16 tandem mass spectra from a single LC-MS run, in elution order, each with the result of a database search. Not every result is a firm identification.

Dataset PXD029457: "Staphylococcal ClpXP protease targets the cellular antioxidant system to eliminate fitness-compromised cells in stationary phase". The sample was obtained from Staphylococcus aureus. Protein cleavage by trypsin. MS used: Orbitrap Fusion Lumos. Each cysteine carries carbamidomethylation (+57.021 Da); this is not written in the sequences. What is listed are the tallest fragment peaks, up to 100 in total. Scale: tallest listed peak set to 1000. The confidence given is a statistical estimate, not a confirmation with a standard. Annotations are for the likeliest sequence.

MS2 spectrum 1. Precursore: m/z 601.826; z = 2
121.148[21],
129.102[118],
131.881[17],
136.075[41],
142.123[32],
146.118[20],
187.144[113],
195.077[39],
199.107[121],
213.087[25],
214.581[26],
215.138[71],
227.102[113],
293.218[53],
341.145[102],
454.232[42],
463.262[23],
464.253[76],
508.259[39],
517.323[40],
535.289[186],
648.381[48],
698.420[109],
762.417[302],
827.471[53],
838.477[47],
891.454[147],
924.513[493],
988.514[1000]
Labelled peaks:
464.253,y4
535.289,y5 +A
648.381,y6 +L
762.417,y7 +N
891.454,y8 +E
988.514,y9 +P
215.138,b2 +LT
129.102,y1-18
698.420,y7-64
924.513,y9-64
187.144,a2
199.107,internal TP
227.102,internal PE
341.145,internal PEN
454.232,internal PENL
Best candidate: LTPENLAGM(+15.99)IK
ID confidence: firm, 99%
Molecular formula: C52H91N13O17S
Order not shown by the fragments: L1-T2, G8-K11

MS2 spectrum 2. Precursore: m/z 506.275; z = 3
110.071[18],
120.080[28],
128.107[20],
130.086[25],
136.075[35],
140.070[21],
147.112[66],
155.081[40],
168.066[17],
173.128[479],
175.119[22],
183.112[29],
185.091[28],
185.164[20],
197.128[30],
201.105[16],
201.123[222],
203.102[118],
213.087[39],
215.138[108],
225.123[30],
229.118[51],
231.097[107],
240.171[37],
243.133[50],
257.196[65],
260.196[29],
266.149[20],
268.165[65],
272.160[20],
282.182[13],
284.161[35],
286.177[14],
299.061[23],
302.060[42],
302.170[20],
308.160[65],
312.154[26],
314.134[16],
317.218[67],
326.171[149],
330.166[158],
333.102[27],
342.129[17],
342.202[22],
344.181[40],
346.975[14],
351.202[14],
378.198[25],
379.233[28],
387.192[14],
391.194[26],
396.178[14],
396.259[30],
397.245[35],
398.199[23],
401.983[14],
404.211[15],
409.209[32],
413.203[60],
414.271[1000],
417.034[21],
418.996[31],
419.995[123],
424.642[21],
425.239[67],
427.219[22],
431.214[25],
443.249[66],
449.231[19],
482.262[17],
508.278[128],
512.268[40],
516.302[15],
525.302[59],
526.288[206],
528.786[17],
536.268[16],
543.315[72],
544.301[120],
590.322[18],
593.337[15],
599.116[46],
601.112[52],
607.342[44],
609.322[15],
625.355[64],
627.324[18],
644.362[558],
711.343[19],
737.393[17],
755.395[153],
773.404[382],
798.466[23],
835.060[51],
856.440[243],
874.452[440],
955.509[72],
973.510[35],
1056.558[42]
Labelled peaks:
147.112,y1 +K
260.196,y2 +I
317.218,y3 +G
414.271,y4 +P
543.315,y5 +E
272.160,y5^2
644.362,y6 +T
773.404,y7 +E
874.452,y8 +T
201.123,b2 +TV
330.166,b3 +E
443.249,b4 +L
544.301,b5 +T
130.086,y1-17
396.259,y4-18
397.245,y4-17
525.302,y5-18
755.395,y7-18
378.198,y7-18^2
856.440,y8-18
955.509,y9-18
1056.558,y10-18
528.786,y10-18^2
183.112,b2-18
312.154,b3-18
425.239,b4-18
526.288,b5-18
625.355,b6-18
173.128,a2
302.170,a3
516.302,a5
155.081,internal PG
197.128,internal LT-18
203.102,internal TE-28
213.087,internal TE-18
215.138,internal LT
225.123,internal EL-18
229.118,internal VE
231.097,internal TE
243.133,internal EL
268.165,internal PGI
326.171,internal ELT-18
342.202,internal VEL
344.181,internal ELT
431.214,internal TVTE
Best candidate: TVELTVTETEPGIK
ID confidence: firm, 99%
Molecular formula: C66H113N15O25
Order not shown by the fragments: T1-V2

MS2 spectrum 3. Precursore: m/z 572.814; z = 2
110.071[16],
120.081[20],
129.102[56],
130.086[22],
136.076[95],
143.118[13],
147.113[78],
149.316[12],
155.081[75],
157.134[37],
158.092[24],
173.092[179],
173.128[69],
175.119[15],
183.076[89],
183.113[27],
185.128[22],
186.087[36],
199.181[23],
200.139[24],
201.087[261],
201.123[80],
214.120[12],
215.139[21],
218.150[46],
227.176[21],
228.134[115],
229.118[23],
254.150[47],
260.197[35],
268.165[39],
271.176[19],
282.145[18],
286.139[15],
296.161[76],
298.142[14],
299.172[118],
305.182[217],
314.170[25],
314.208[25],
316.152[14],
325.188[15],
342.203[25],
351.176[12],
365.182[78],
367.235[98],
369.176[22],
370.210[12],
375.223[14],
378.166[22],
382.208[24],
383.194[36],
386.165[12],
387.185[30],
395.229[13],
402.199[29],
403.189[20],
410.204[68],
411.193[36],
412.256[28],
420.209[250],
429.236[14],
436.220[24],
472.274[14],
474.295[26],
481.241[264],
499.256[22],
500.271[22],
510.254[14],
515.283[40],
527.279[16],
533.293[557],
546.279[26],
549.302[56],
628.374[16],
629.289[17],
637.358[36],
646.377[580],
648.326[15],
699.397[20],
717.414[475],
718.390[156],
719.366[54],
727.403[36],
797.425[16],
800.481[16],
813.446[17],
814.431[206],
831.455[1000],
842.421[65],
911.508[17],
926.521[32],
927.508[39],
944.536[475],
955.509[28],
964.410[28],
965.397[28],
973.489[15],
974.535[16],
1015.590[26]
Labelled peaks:
147.113,y1 +K
218.150,y2 +A
305.182,y3 +S
420.209,y4 +D
533.293,y5 +L
646.377,y6 +L
717.414,y7 +A
831.455,y8 +N
944.536,y9 +L
201.087,b2 +EA
314.170,b3 +L
499.256,b5 +NA
129.102,y1-18
130.086,y1-17
200.139,y2-18
201.123,y2-17
402.199,y4-18
515.283,y5-18
813.446,y8-18
814.431,y8-17
927.508,y9-17
183.076,b2-18
296.161,b3-18
410.204,b4-18
481.241,b5-18
173.092,a2
157.134,internal AL-28
158.092,internal NA-28
185.128,internal AL
186.087,internal NA
199.181,internal LL-28
227.176,internal LL
228.134,internal LN
229.118,internal LD
298.142,internal LDS-18
299.172,internal ALN
316.152,internal LDS
342.203,internal LLD
370.210,internal ALNA
387.185,internal LDSA
412.256,internal LNAL
429.236,internal LLDS
Best candidate: EALNALLDSAK
ID confidence: firm, 99%
Molecular formula: C49H85N13O18
Order not shown by the fragments: E1-A2

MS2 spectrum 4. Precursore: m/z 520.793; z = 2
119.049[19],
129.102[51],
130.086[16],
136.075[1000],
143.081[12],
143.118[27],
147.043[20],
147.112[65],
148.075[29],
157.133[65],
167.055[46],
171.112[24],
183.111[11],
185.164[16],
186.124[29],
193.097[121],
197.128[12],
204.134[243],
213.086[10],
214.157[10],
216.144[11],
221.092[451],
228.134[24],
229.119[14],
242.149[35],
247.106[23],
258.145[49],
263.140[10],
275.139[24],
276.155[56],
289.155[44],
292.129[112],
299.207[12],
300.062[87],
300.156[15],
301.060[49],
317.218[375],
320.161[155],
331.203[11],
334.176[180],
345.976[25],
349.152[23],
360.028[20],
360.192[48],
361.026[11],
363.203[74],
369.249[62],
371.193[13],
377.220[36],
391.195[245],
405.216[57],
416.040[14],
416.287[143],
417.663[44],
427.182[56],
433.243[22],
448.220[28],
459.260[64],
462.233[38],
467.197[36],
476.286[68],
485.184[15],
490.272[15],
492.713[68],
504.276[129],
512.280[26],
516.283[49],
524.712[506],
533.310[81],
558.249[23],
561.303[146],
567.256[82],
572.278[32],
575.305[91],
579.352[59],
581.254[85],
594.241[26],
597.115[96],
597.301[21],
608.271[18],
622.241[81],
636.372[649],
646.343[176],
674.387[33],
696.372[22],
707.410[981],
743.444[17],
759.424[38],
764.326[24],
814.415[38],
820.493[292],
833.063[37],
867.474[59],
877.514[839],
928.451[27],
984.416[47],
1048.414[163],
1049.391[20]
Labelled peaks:
147.112,y1 +K
204.134,y2 +G
317.218,y3 +I
416.287,y4 +V
579.352,y5 +Y
636.372,y6 +G
707.410,y7 +A
820.493,y8 +L
877.514,y9 +G
221.092,b2 +YG
334.176,b3 +L
405.216,b4 +A
462.233,b5 +G
129.102,y1-18
130.086,y1-17
186.124,y2-18
299.207,y3-18
193.097,a2
377.220,a4
512.280,parent-17^2
143.118,internal GL-28
171.112,internal GL
242.149,internal GLA
263.140,internal YV
292.129,internal AGY
320.161,internal GYV
391.195,internal AGYV
433.243,internal GYVI
136.075,Y immonium
Best candidate: YGLAGYVIGK
ID confidence: firm, 99%
Molecular formula: C50H77N11O13
Order not shown by the fragments: none
Probably mixed in: M(+15.99)HEAHPDVDIYIAALDEK, charge 4, m/z 521.50; its peaks: y2 276.155, b4 485.184, y5 575.305, b5 622.241, y6 646.343, y7 759.424, b9 1048.414

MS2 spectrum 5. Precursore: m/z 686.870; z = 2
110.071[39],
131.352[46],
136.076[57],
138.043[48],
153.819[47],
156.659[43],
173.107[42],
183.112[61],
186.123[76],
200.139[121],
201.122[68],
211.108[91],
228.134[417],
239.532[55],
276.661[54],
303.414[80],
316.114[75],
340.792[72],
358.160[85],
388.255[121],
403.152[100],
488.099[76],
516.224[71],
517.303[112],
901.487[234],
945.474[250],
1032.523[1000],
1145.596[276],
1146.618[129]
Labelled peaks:
388.255,y4
517.303,y5 +E
945.474,y9
1032.523,y10 +S
1145.596,y11 +I
228.134,b2 +IN
211.108,b2-17
200.139,a2
183.112,internal IS-18
201.122,internal IS
316.114,internal DEA
Best candidate: INISDEAIEAAVK
ID confidence: good, 90%
Molecular formula: C59H101N15O22
Order not shown by the fragments: I1-N2, D5-I8, A10-K13

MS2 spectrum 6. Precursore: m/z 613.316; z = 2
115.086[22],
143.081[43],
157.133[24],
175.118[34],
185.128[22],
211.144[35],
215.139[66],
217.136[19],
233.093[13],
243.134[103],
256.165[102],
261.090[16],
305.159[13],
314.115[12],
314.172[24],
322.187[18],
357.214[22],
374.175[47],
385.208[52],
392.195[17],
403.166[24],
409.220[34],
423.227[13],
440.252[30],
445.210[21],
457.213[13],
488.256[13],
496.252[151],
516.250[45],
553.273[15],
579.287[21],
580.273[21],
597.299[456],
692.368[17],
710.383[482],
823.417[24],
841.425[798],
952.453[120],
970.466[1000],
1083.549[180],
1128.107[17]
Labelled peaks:
175.118,y1 +R
322.187,y2 +F
409.220,y3 +S
496.252,y4 +S
597.299,y5 +T
710.383,y6 +L
841.425,y7 +M
970.466,y8 +E
1083.549,y9 +I
143.081,b2 +AA
256.165,b3 +I
385.208,b4 +E
516.250,b5 +M
305.159,y2-17
392.195,y3-17
579.287,y5-18
580.273,y5-17
692.368,y6-18
823.417,y7-18
952.453,y8-18
115.086,a2
357.214,a4
488.256,a5
157.133,internal AI-28
185.128,internal AI
215.139,internal LT
233.093,internal EM-28
243.134,internal IE
261.090,internal EM
314.172,internal AIE
374.175,internal IEM
445.210,internal AIEM
Best candidate: AAIEMLTSSFR
ID confidence: firm, 99%
Molecular formula: C53H88N14O17S
Order not shown by the fragments: none

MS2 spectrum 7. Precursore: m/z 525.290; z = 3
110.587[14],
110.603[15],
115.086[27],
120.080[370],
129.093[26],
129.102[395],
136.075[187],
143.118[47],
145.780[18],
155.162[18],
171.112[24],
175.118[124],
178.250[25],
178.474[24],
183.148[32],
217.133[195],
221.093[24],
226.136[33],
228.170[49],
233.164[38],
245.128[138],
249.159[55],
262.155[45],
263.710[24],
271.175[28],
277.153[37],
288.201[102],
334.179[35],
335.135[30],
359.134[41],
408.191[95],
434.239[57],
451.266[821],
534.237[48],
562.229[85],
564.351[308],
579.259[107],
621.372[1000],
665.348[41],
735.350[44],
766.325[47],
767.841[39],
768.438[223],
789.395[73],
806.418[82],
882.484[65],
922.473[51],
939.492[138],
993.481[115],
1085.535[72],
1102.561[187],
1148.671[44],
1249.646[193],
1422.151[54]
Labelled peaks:
175.118,y1 +R
288.201,y2 +L
451.266,y3 +Y
226.136,y3^2
564.351,y4 +I
621.372,y5 +G
768.438,y6 +F
882.484,y7 +N
939.492,y8 +G
1102.561,y9 +Y
1249.646,y10 +F
228.170,b2 +VK
806.418,b7
271.175,y2-17
434.239,y3-17
922.473,y8-17
1085.535,y9-17
789.395,b7-17
993.481,b9-17
143.118,internal GI-28
171.112,internal GI
217.133,internal PF-28
221.093,internal YG
245.128,internal PF
249.159,internal IY-28
277.153,internal IY
335.135,internal YGN
408.191,internal PFY
579.259,internal PFYGN
120.080,F immonium
136.075,Y immonium
Best candidate: VKPFYGNFGIYLR
ID confidence: firm, 98%
Molecular formula: C78H112N18O17
Order not shown by the fragments: V1-K2

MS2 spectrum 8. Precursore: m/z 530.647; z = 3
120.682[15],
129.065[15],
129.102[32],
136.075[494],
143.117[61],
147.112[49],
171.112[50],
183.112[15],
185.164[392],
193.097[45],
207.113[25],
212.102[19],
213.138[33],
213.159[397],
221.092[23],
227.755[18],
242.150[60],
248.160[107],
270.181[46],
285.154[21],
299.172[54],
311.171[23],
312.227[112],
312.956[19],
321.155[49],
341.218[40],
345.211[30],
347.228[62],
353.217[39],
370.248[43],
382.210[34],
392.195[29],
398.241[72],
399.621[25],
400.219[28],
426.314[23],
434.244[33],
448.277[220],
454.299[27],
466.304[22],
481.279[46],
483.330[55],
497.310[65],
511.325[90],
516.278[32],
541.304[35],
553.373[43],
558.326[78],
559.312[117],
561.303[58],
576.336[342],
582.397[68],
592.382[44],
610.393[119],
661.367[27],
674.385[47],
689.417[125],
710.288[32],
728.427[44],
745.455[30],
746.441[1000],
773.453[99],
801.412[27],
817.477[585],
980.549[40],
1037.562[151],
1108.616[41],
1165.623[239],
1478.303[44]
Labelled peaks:
147.112,y1 +K
248.160,y2 +T
347.228,y3 +V
448.277,y4 +T
576.336,y5 +Q
689.417,y6 +L
345.211,y6^2
746.441,y7 +G
817.477,y8 +A
980.549,y9 +Y
1037.562,y10 +G
1165.623,y12 +GA
213.159,b2 +VL
312.227,b3 +V
553.373,b6 +LGA
610.393,b7 +G
773.453,b8 +Y
129.102,y1-18
558.326,y5-18
559.312,y5-17
728.427,y7-18
592.382,b7-18
185.164,a2
582.397,a7
129.065,internal GA
143.117,internal LG-28
171.112,internal LG
193.097,internal GY-28
221.092,internal GY
242.150,internal LQ
270.181,internal VLG
299.172,internal GLQ
341.218,internal VLGA
400.219,internal GLQT
136.075,Y immonium
Best candidate: VLVLGAGYAGLQTVTK
ID confidence: firm, 99%
Molecular formula: C73H124N18O21
Order not shown by the fragments: V1-L2, G5-A6

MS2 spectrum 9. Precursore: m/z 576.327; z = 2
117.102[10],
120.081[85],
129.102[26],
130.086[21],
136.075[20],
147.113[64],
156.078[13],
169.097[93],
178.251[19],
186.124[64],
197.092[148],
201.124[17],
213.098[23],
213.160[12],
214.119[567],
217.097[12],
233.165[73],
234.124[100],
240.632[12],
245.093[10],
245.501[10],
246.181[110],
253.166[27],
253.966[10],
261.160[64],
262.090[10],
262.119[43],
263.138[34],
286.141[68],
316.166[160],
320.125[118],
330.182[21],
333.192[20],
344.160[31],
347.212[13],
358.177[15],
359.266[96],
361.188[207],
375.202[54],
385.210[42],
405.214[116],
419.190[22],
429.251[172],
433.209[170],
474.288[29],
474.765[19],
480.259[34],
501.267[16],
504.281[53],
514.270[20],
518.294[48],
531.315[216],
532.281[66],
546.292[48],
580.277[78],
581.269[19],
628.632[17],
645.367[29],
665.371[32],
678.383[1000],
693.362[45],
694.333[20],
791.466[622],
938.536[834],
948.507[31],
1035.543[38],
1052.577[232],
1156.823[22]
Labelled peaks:
147.113,y1 +K
246.181,y2 +V
359.266,y3 +I
474.288,y4 +D
531.315,y5 +G
678.383,y6 +F
791.466,y7 +L
938.536,y8 +F
1052.577,y9 +N
214.119,b2 +VN
361.188,b3 +F
129.102,y1-18
130.086,y1-17
1035.543,y9-17
197.092,b2-17
344.160,b3-17
186.124,a2
333.192,a3
213.160,internal IV
233.165,internal FL-28
234.124,internal NF-28
261.160,internal FL
262.119,internal NF
286.141,internal GDI
320.125,internal FGD
375.202,internal NFL
385.210,internal GDIV
433.209,internal LFGD
120.081,F immonium
Best candidate: VNFLFGDIVK
ID confidence: firm, 98%
Molecular formula: C56H86N12O14
Order not shown by the fragments: none

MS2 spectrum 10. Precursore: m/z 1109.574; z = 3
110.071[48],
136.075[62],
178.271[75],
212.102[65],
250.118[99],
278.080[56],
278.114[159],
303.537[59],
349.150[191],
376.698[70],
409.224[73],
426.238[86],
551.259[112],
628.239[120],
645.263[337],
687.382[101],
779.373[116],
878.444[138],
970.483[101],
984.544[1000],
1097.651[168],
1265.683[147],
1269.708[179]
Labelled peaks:
687.382,y6
984.544,y9 +PTV
1097.651,y10 +L
1269.708,y12 +AT
278.114,b2 +NY
349.150,b3 +A
250.118,a2
212.102,internal PN
110.071,H immonium
136.075,Y immonium
Best candidate: NYAVDFAIQHSPNSIEGTIATLPTVQQNLGK
ID confidence: tentative, 60%

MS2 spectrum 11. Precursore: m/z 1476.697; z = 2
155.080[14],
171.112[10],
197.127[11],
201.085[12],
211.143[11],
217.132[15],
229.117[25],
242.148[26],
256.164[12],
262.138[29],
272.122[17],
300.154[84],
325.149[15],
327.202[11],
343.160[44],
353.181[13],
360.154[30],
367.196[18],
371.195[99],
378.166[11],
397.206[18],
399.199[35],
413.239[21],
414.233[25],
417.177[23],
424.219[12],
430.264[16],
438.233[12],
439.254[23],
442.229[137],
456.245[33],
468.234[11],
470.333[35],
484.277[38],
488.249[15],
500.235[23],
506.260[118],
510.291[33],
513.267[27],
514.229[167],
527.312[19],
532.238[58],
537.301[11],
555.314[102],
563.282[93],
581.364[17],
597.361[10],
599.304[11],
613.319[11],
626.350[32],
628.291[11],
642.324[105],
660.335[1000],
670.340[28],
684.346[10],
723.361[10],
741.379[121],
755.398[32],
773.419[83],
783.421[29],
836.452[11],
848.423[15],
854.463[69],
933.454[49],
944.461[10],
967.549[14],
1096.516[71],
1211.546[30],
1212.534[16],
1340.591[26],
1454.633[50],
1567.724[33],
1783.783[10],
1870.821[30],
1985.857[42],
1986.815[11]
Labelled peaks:
262.138,y2 +DK
506.260,y4 +PF
563.282,y5 +G
660.335,y6 +P
773.419,y7 +I
933.454,y8 +C
1096.516,y9 +Y
1211.546,y10 +D
1340.591,y11 +E
1454.633,y12 +N
1567.724,y13 +L
1783.783,y15 +SE
1870.821,y16 +S
1985.857,y17 +D
242.148,b3 +AAV
371.195,b4 +E
442.229,b5 +A
555.314,b6 +I
626.350,b7 +A
741.379,b8 +D
854.463,b9 +L
967.549,b10 +I
488.249,y4-18
642.324,y6-18
755.398,y7-18
353.181,b4-18
424.219,b5-18
537.301,b6-18
723.361,b8-18
836.452,b9-18
414.233,a5
155.080,internal PG
171.112,internal AV
201.085,internal EA
211.143,internal IP
229.117,internal VE
256.164,internal AIA
300.154,internal AVE
360.154,internal PFD
413.239,internal VEAI
417.177,internal GPFD
514.229,internal PGPFD
Best candidate: AAVEAIADLIDSSELNEDYCIPGPFDK
ID confidence: firm, 99%
Molecular formula: C129H198N30O47S
Order not shown by the fragments: A1-V3, S13-E14, P24-F25, D26-K27

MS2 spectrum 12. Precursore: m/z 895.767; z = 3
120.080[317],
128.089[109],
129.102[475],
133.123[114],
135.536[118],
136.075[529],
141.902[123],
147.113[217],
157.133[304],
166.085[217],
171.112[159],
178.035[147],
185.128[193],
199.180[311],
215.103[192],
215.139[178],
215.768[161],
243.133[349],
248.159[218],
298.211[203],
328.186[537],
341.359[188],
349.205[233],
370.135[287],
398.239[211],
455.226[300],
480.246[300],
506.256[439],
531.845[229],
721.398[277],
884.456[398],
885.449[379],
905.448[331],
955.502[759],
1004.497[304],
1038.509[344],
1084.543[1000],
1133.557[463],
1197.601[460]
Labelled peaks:
147.113,y1 +K
248.159,y2 +T
349.205,y3 +T
480.246,y4 +M
721.398,y6 +QL
884.456,y7 +Y
955.502,y8 +A
1084.543,y9 +E
1197.601,y10 +L
129.102,y1-18
370.135,b4-18
398.239,internal NGLI
136.075,Y immonium
Best candidate: ESNGLIDSVTDDEILEAYQLMTTK
ID confidence: good, 90%
Molecular formula: C114H185N27O45S
Order not shown by the fragments: E1-I14, Q19-L20

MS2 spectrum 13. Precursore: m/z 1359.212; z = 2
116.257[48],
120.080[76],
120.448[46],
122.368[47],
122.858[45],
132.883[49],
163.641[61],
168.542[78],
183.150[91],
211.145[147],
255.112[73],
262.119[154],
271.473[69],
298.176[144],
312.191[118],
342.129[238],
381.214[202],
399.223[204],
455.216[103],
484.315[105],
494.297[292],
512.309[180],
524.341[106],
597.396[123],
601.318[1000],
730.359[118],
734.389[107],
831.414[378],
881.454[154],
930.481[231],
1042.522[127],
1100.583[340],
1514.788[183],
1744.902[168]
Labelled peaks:
601.318,y5
730.359,y6 +E
831.414,y7 +T
930.481,y8 +V
1100.583,y10 +GI
1514.788,y14
1744.902,y16 +TE
312.191,b3 +TPI
399.223,b4 +S
512.309,b5 +L
381.214,b4-18
494.297,b5-18
484.315,a5
183.150,internal PI-28
211.145,internal PI
298.176,internal PIS
342.129,internal EPD
455.216,internal PDEI
524.341,internal PISLL
Best candidate: TPISLLQGYTESIVDGIVTEPDEIK
ID confidence: good, 90%
Molecular formula: C121H197N27O43
Order not shown by the fragments: T1-I3, L6-Y9, T10-E11, S12-D15, G16-I17, P21-K25

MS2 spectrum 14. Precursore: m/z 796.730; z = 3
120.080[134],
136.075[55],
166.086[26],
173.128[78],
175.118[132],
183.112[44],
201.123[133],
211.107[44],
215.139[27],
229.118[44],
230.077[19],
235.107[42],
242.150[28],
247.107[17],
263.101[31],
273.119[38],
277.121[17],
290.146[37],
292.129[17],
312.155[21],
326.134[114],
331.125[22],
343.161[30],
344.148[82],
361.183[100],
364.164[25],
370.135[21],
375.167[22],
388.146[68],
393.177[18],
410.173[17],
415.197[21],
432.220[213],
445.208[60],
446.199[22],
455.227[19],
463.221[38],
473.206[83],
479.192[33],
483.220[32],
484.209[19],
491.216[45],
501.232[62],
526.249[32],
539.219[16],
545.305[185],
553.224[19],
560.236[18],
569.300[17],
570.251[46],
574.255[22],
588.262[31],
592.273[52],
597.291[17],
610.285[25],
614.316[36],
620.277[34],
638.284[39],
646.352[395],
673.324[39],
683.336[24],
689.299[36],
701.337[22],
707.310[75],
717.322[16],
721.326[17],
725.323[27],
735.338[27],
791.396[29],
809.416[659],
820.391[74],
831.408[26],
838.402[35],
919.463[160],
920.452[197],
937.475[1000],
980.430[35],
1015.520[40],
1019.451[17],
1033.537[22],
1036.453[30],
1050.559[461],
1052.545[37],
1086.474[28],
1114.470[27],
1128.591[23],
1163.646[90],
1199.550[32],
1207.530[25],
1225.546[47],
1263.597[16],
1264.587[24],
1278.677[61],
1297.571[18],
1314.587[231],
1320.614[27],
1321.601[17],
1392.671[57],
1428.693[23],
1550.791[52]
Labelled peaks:
175.118,y1 +R
290.146,y2 +D
361.183,y3 +A
432.220,y4 +A
545.305,y5 +L
646.352,y6 +T
809.416,y7 +Y
937.475,y8 +Q
1050.559,y9 +I
1163.646,y10 +L
1278.677,y11 +D
1550.791,y14 +GTN
229.118,b2 +EV
344.148,b3 +D
491.216,b4 +F
638.284,b5 +F
725.323,b6 +S
838.402,b7 +I
1225.546,b11
273.119,y2-17
415.197,y4-17
791.396,y7-18
919.463,y8-18
920.452,y8-17
1033.537,y9-17
211.107,b2-18
326.134,b3-18
473.206,b4-18
620.277,b5-18
707.310,b6-18
820.391,b7-18
1207.530,b11-18
1320.614,b12-18
1321.601,b12-17
201.123,a2
463.221,a4
610.285,a5
215.139,internal TL
230.077,internal ND
235.107,internal FS
242.150,internal IQ
263.101,internal DF
292.129,internal QY
331.125,internal TND
343.161,internal NDL
375.167,internal QYT-18
388.146,internal GTND
393.177,internal QYT
410.173,internal DFF
120.080,F immonium
136.075,Y immonium
Best candidate: EVDFFSIGTNDLIQYTLAADR
ID confidence: firm, 99%
Molecular formula: C107H162N26O36
Order not shown by the fragments: E1-V2, G8-N10

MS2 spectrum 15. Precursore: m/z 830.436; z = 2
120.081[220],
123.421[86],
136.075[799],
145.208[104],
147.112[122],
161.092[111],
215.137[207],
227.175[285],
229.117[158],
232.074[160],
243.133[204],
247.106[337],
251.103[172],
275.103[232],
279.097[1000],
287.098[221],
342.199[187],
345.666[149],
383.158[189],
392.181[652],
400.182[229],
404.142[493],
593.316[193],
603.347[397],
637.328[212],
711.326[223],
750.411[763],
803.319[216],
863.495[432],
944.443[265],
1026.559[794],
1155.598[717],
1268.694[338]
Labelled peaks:
147.112,y1 +K
603.347,y5
750.411,y6 +F
863.495,y7 +L
1026.559,y8 +Y
1155.598,y9 +E
1268.694,y10 +L
279.097,b2 +YD
392.181,b3 +L
251.103,a2
215.137,internal LT
227.175,internal LL
229.117,internal DL
243.133,internal LE
342.199,internal DLL
120.081,F immonium
136.075,Y immonium
Best candidate: YDLLEYLFNQLTK
ID confidence: firm, 99%
Molecular formula: C79H118N16O23
Order not shown by the fragments: Y1-D2, N9-T12

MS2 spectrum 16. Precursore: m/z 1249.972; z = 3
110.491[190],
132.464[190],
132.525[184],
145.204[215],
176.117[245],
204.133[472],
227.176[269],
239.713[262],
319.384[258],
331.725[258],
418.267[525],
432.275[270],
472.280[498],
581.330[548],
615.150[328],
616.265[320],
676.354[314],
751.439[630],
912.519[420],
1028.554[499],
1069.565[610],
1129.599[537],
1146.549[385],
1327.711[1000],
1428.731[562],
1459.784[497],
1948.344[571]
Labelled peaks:
204.133,y2 +GK
418.267,y4 +TL
581.330,y5 +Y
751.439,y7 +GL
1327.711,y12
1428.731,y13 +T
227.176,b2 +IL
1459.784,b14
912.519,b9-18
Best candidate: ILSSDLTSLDTSLITDEISSEVTAQTFEGLYTLGK
ID confidence: tentative, 60%